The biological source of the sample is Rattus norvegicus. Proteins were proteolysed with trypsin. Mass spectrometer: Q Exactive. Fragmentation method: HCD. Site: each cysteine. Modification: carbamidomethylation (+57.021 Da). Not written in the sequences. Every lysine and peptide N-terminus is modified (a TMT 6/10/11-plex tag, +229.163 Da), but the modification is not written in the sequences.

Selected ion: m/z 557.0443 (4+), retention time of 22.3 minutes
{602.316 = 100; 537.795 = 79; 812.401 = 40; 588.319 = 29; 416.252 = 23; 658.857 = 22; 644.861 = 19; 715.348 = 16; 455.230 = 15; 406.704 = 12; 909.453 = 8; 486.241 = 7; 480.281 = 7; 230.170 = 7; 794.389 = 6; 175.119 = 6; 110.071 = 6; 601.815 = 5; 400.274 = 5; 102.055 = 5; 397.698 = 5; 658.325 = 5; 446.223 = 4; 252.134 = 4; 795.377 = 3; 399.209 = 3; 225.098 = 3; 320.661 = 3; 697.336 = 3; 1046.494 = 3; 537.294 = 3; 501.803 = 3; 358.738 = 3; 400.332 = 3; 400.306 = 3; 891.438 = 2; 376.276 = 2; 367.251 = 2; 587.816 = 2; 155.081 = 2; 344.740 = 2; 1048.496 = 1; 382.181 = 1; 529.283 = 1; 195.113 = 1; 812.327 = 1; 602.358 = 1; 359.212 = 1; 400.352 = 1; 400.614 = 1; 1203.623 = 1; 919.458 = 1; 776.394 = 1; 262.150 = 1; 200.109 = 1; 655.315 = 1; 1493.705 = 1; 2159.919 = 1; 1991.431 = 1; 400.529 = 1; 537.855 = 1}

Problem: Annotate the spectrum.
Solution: y1 +R 175.119 | y2 +S 262.150 | y3 +H 399.209 | y3^2 200.109 | y4 +S 486.241 | y6 +TA 658.325 | y7 +G 715.348 | y8 +P 812.401 | y8^2 406.704 | y9 +P 909.453 | y9^2 455.230 | b1 +E 359.212 | b2^2 +K 358.738 | b3^2 +D 416.252 | b4^2 +Q 480.281 | b5^2 +D 537.795 | b6 +E 1203.623 | b6^2 602.316 | b7^2 +L 658.857 | y3-NH3 382.181 | y6-H2O^2 320.661 | y7-H2O 697.336 | y8-H2O 794.389 | y8-NH3 795.377 | y8-H2O^2 397.698 | y9-H2O 891.438 | y9-H2O^2 446.223 | b5-NH3^2 529.283 | internal PG 155.081 | internal PP 195.113 | internal SH 225.098 | internal PPG 252.134 | E immonium 102.055 | H immonium 110.071 | tag ion 230.170

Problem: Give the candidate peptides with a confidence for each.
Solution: EKDQDELPPGTASHSR (0.99)

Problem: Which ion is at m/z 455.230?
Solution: m/z 455.230 represents y9^2, namely the last 9 residues (PPGTASHSR), charge 2+.

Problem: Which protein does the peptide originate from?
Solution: Scaffold attachment factor B2 (Safb2, A0A8I6AJV7), residues 587 to 602.

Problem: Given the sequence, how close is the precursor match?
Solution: The calculated value is m/z 557.0445, and the resulting error is -0.4 ppm.

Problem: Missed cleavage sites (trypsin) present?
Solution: 1 (after K2).